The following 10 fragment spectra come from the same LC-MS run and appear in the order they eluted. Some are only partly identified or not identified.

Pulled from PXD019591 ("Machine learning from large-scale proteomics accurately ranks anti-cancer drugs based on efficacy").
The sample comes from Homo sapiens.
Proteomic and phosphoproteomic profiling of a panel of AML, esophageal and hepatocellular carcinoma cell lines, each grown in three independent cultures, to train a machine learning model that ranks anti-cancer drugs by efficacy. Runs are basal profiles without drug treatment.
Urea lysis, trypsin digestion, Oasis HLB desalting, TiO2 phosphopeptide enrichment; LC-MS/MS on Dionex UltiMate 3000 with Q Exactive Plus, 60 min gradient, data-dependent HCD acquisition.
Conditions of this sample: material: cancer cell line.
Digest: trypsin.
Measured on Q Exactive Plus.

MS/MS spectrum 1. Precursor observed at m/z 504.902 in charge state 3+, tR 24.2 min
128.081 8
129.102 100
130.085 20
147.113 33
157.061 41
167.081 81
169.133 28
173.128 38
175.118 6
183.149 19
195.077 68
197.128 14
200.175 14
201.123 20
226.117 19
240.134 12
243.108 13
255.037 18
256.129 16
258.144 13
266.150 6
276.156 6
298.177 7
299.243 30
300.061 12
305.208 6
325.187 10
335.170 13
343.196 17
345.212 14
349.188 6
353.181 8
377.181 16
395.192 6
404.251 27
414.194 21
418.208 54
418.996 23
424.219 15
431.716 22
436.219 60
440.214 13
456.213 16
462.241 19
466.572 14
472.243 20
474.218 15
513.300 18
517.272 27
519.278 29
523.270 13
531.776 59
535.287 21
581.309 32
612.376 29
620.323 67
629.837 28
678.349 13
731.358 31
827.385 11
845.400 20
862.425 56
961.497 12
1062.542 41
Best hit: SS[Phospho]PVTVNQTDKEK
Chance of being right: 70%
Alternative assignments: S[Phospho]SPVTVNQTDKEK (30%)
Positional isomers that this scan does not fully resolve.
Peaks accounted for, assuming the first:
* 129.102 = y1-H2O
* 130.085 = y1-NH3
* 147.113 = y1
* 157.061 = b2-H3PO4
* 255.037 = b2
* 258.144 = y2-H2O
* 276.156 = y2
* 298.177 = int. PVT
* 353.181 = b4-H3PO4
* 404.251 = y3
* 431.716 = y7²⁺
* 472.243 = prec-H3PO4³⁺
* 474.218 = int. TDKE
* 519.278 = y4
* 531.776 = y9²⁺
* 581.309 = y10²⁺
* 620.323 = y5
* 629.837 = y11²⁺
* 731.358 = y6-NH3
* 845.400 = y7-NH3
* 862.425 = y7
* 961.497 = y8
* 1062.542 = y9

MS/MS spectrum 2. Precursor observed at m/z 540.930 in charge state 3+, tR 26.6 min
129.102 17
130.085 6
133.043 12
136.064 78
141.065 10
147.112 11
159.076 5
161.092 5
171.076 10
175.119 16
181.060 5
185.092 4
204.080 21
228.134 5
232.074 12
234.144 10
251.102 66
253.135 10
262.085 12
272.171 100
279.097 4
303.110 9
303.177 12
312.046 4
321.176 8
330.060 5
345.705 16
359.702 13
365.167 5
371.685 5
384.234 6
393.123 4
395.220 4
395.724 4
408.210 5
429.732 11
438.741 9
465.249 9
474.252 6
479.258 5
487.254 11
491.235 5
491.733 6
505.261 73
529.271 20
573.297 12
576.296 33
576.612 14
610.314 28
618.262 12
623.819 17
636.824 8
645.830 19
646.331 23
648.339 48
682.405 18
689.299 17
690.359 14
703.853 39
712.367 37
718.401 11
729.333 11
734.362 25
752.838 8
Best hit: VQRPPS[Phospho]AASAAPSSSK
Chance of being right: 99%
Peaks accounted for:
* 129.102 = y1-H2O
* 130.085 = y1-NH3
* 147.112 = y1
* 161.092 = y3²⁺
* 228.134 = b2
* 234.144 = y2
* 253.135 = y5²⁺
* 321.176 = y3
* 359.702 = b7-H3PO4²⁺
* 384.234 = b3
* 395.220 = b8-H3PO4²⁺
* 408.210 = y4
* 438.741 = b9-H3PO4²⁺
* 474.252 = b10-H3PO4²⁺
* 487.254 = y5-H2O
* 505.261 = y5
* 576.296 = y6
* 648.339 = y14-H3PO4²⁺
* 712.367 = y15-H3PO4²⁺
* 718.401 = b7-H3PO4
* 734.362 = y8
* 752.838 = y15-NH3²⁺

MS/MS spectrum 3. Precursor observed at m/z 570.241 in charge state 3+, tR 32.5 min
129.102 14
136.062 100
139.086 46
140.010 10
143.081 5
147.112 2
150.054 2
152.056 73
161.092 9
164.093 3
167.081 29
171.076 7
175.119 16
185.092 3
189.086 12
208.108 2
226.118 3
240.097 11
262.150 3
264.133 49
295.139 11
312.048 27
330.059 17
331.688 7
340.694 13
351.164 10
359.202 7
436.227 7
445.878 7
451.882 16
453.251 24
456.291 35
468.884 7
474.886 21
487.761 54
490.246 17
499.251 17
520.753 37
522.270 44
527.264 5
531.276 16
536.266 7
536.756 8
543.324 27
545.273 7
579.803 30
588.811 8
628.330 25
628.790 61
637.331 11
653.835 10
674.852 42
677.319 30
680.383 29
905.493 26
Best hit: TSS[Phospho]PPSS[Phospho]PQHSPALR
Chance of being right: 80%
Alternative assignments: TS[Phospho]SPPSS[Phospho]PQHSPALR (10%); T[Phospho]SSPPSS[Phospho]PQHSPALR (10%)
Positional isomers that this scan does not fully resolve.
Peaks accounted for, assuming the first:
* 161.092 = a2
* 171.076 = b2-H2O
* 175.119 = y1
* 189.086 = b2
* 331.688 = y6-H2O²⁺
* 340.694 = y6²⁺
* 451.882 = y12³⁺
* 453.251 = y8²⁺
* 456.291 = y4
* 487.761 = y9-H3PO4²⁺
* 531.276 = y10-H3PO4²⁺
* 543.324 = y5
* 579.803 = y11-H3PO4²⁺
* 628.330 = y12-H3PO4²⁺
* 628.790 = y11²⁺
* 677.319 = y12²⁺
* 680.383 = y6
* 905.493 = y8

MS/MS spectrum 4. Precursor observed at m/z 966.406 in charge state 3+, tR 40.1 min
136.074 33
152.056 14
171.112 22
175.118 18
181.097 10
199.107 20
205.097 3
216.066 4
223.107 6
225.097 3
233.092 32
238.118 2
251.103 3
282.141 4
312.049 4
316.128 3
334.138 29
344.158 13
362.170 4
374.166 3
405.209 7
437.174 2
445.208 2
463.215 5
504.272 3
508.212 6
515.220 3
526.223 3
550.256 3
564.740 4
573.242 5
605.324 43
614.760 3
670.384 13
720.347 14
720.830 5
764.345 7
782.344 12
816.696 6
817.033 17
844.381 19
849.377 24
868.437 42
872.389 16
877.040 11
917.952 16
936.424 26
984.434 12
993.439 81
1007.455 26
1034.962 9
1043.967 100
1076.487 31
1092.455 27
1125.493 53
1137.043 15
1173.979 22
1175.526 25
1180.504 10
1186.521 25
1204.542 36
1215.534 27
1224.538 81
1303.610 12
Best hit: YSTPTYTGGQSESHVQS[Phospho]ASEDTVTER
Chance of being right: 99%
Peaks accounted for:
* 136.074 = immonium Y
* 171.112 = int. TP-CO
* 175.118 = y1
* 181.097 = int. TP-H2O
* 199.107 = int. TP
* 223.107 = a2
* 225.097 = int. SH
* 233.092 = b2-H2O
* 251.103 = b2
* 334.138 = b3-H2O
* 344.158 = int. TGGQ
* 362.170 = int. PTY
* 405.209 = y3
* 463.215 = int. TPTY
* 504.272 = y4
* 550.256 = b5
* 605.324 = y5
* 720.347 = y6
* 720.830 = y13-H3PO4²⁺
* 764.345 = y14-H3PO4²⁺
* 872.389 = y16-H3PO4²⁺
* 936.424 = y8
* 993.439 = y19-H3PO4²⁺
* 1007.455 = y9
* 1043.967 = y20-H3PO4²⁺
* 1076.487 = y10-H3PO4
* 1125.493 = b11-H2O
* 1204.542 = y11-H3PO4
* 1224.538 = y23-H3PO4²⁺
* 1303.610 = y12-H3PO4

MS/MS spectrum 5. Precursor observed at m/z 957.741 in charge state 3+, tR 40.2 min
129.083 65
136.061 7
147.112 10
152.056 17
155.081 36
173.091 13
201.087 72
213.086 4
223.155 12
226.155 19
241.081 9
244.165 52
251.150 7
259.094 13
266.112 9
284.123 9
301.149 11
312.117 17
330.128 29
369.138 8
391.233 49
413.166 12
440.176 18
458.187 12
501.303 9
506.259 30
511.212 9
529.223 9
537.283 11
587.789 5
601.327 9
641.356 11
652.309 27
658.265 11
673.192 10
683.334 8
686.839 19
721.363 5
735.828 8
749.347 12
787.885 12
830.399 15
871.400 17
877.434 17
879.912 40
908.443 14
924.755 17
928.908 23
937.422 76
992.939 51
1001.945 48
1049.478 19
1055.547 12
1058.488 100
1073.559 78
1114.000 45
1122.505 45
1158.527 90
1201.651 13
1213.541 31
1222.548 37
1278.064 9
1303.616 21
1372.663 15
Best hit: GAAEEAELEDS[Phospho]DDEEKPVKQDDFPK
Chance of being right: 99%
Peaks accounted for:
* 147.112 = y1
* 173.091 = int. AE-CO
* 201.087 = int. AE
* 226.155 = y2-H2O
* 241.081 = int. EE-H2O
* 244.165 = y2
* 259.094 = int. EE
* 312.117 = int. AEE-H2O
* 330.128 = int. AEE
* 391.233 = y3
* 440.176 = b5-H2O
* 458.187 = b5
* 506.259 = y4
* 511.212 = b6-H2O
* 529.223 = b6
* 537.283 = y9²⁺
* 601.327 = y10²⁺
* 658.265 = b7
* 683.334 = int. PVKQDD
* 721.363 = y12-H2O²⁺
* 749.347 = y6
* 787.885 = y13²⁺
* 877.434 = y7
* 879.912 = y15-H3PO4²⁺
* 937.422 = y16-H3PO4²⁺
* 1001.945 = y17-H3PO4²⁺
* 1055.547 = y9-H2O
* 1058.488 = y18-H3PO4²⁺
* 1073.559 = y9
* 1158.527 = y20-H3PO4²⁺
* 1201.651 = y10

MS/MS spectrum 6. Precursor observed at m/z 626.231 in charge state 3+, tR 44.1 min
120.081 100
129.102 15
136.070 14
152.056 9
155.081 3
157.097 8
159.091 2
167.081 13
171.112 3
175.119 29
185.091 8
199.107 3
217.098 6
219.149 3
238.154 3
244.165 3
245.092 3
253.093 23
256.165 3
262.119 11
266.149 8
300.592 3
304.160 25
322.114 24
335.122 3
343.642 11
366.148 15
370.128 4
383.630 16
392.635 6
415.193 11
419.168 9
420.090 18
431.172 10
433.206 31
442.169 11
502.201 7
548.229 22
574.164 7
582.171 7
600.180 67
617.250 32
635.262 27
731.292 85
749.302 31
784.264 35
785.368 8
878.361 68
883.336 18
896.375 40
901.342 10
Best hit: DHS[Phospho]PT[Phospho]PSVFNSDEER
Chance of being right: 95%
Peaks accounted for:
* 120.081 = immonium F
* 157.097 = int. PS-CO
* 167.081 = int. PS-H2O
* 175.119 = y1
* 185.091 = int. PS
* 253.093 = b2
* 262.119 = int. FN
* 300.592 = b5-H3PO4²⁺
* 304.160 = y2
* 322.114 = b3-H3PO4
* 366.148 = y6-H2O²⁺
* 392.635 = b7-H3PO4²⁺
* 415.193 = y3-H2O
* 419.168 = b4-H3PO4
* 420.090 = b3
* 433.206 = y3
* 442.169 = b8-H3PO4²⁺
* 548.229 = y4
* 600.180 = b5-H3PO4
* 617.250 = y5-H2O
* 635.262 = y5
* 731.292 = y6-H2O
* 749.302 = y6
* 784.264 = b7-H3PO4
* 878.361 = y7-H2O
* 883.336 = b8-H3PO4
* 896.375 = y7

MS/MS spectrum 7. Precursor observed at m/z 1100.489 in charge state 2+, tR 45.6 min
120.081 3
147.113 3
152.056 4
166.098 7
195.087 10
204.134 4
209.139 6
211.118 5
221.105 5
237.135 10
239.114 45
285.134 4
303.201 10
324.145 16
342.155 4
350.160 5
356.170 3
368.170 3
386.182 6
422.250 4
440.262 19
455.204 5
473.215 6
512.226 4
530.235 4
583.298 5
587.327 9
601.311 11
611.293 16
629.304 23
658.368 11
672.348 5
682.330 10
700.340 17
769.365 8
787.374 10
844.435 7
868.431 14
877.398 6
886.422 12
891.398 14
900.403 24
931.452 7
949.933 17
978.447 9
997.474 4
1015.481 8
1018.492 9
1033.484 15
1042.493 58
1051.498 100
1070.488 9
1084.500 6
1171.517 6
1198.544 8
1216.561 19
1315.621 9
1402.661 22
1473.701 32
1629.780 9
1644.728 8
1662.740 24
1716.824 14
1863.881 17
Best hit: HTFSGVASVES[Phospho]SSGEAFHVGK
Chance of being right: 95%
Peaks accounted for:
* 120.081 = immonium F
* 147.113 = y1
* 204.134 = y2
* 209.139 = int. HV-CO
* 211.118 = a2
* 221.105 = b2-H2O
* 237.135 = int. HV
* 239.114 = b2
* 285.134 = int. FH
* 303.201 = y3
* 356.170 = int. AFH
* 368.170 = b3-H2O
* 386.182 = b3
* 422.250 = y4-H2O
* 440.262 = y4
* 455.204 = b4-H2O
* 473.215 = b4
* 512.226 = b5-H2O
* 530.235 = b5
* 587.327 = y5
* 601.311 = a6
* 611.293 = b6-H2O
* 629.304 = b6
* 658.368 = y6
* 672.348 = a7
* 682.330 = b7-H2O
* 700.340 = b7
* 769.365 = b8-H2O
* 787.374 = b8
* 844.435 = y8
* 868.431 = b9-H2O
* 900.403 = b18-H3PO4²⁺
* 931.452 = y9
* 949.933 = b19-H3PO4²⁺
* 978.447 = b20-H3PO4²⁺
* 997.474 = b10-H2O
* 1015.481 = b10
* 1018.492 = y10
* 1051.498 = prec-H3PO4²⁺
* 1084.500 = b11-H3PO4
* 1216.561 = y12-H3PO4
* 1315.621 = y13-H3PO4
* 1402.661 = y14-H3PO4
* 1473.701 = y15-H3PO4
* 1629.780 = y17-H3PO4
* 1662.740 = b17-H3PO4
* 1716.824 = y18-H3PO4
* 1863.881 = y19-H3PO4

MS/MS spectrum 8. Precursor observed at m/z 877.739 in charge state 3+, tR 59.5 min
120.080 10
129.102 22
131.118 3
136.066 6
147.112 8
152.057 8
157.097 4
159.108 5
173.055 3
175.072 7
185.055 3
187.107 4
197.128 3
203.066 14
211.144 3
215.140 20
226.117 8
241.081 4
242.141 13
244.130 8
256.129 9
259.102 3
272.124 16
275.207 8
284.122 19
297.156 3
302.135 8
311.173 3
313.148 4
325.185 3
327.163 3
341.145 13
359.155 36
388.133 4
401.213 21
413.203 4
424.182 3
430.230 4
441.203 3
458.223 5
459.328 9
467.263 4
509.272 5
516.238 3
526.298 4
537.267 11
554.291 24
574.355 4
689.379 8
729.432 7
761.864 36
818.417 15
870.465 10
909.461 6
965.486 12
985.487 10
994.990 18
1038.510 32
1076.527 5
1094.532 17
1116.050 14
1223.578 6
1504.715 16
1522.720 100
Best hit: DSVGVSGNLS[Phospho]LPTTEEFEDDAIKK
Chance of being right: 98%
Peaks accounted for:
* 120.080 = immonium F
* 129.102 = y1-H2O
* 147.112 = y1
* 157.097 = int. VG
* 175.072 = a2
* 185.055 = b2-H2O
* 187.107 = int. SV
* 203.066 = b2
* 211.144 = int. LP
* 226.117 = int. SVG-H2O
* 244.130 = int. SVG
* 259.102 = int. SGN
* 275.207 = y2
* 284.122 = b3-H2O
* 302.135 = b3
* 341.145 = b4-H2O
* 359.155 = b4
* 430.230 = a5
* 458.223 = b5
* 459.328 = y4
* 574.355 = y5
* 689.379 = y6
* 761.864 = y13²⁺
* 818.417 = y7
* 909.461 = y16-H3PO4²⁺
* 965.486 = y8
* 994.990 = y18-H3PO4²⁺
* 1038.510 = y19-H3PO4²⁺
* 1076.527 = y9-H2O
* 1094.532 = y9
* 1223.578 = y10
* 1504.715 = y13-H2O
* 1522.720 = y13

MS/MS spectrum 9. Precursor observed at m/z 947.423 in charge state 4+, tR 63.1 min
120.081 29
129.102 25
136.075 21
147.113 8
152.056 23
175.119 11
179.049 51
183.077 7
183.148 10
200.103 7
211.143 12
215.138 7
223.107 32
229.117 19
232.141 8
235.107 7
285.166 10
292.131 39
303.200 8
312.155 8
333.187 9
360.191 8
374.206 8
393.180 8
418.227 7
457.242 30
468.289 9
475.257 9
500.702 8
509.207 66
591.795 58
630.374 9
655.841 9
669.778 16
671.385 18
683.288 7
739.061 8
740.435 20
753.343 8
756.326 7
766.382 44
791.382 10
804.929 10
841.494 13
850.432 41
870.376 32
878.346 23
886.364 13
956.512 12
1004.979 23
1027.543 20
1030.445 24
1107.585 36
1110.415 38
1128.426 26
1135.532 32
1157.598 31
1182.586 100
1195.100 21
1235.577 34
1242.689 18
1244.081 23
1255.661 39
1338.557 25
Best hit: SYNDSPDVIVEAQFDGS[Phospho]DSEDGHGITQNVLVDGVK
Chance of being right: 10%
Alternative assignments: HNLFEDNM[Oxidation]ALPS[Phospho]ES[Phospho]VSSLTDLKPPTGSNQASPAR (10%); HNLFEDNM[Oxidation]ALPS[Phospho]ESVS[Phospho]SLTDLKPPTGSNQASPAR (10%); HNLFEDNM[Oxidation]ALPS[Phospho]ESVSS[Phospho]LTDLKPPTGSNQASPAR (10%); none of these (60%)
Peaks accounted for, assuming the first:
* 120.081 = immonium F
* 129.102 = y1-H2O
* 136.075 = immonium Y
* 147.113 = y1
* 223.107 = a2
* 303.200 = y3
* 418.227 = y4
* 630.374 = y6
* 878.346 = b8
* 1004.979 = y20-H3PO4²⁺
* 1235.577 = y24-H3PO4²⁺
* 1242.689 = y12

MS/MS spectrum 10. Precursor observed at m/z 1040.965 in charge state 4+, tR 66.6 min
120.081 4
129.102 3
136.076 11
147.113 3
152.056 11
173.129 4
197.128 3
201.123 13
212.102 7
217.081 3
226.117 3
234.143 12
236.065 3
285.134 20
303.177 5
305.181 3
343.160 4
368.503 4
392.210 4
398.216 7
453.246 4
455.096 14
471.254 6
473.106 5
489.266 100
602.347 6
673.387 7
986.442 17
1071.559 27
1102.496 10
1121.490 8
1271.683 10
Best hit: FHINWEDNTEKLEDAES[Phospho]SNPNLQSLLS[Phospho]TDALPSASK
Chance of being right: 25%
Alternative assignments: FHINWEDNTEKLEDAESS[Phospho]NPNLQSLLS[Phospho]TDALPSASK (25%); FHINWEDNTEKLEDAES[Phospho]SNPNLQSLLST[Phospho]DALPSASK (10%); FHINWEDNTEKLEDAESS[Phospho]NPNLQSLLST[Phospho]DALPSASK (10%); none of these (30%)
Positional isomers that this scan does not fully resolve.
Peaks accounted for, assuming the first:
* 120.081 = immonium F
* 129.102 = y1-H2O
* 147.113 = y1
* 173.129 = int. SL-CO
* 201.123 = int. SL
* 212.102 = int. NP
* 217.081 = int. TD
* 234.143 = y2
* 285.134 = b2
* 305.181 = y3
* 343.160 = int. PSAS
* 392.210 = y4
* 398.216 = b3
* 453.246 = int. PNLQ
* 471.254 = y5-H2O
* 489.266 = y5
* 602.347 = y6
* 673.387 = y7
* 986.442 = b16²⁺
* 1071.559 = y11-H3PO4
* 1121.490 = b19-H3PO4²⁺
* 1271.683 = y13-H3PO4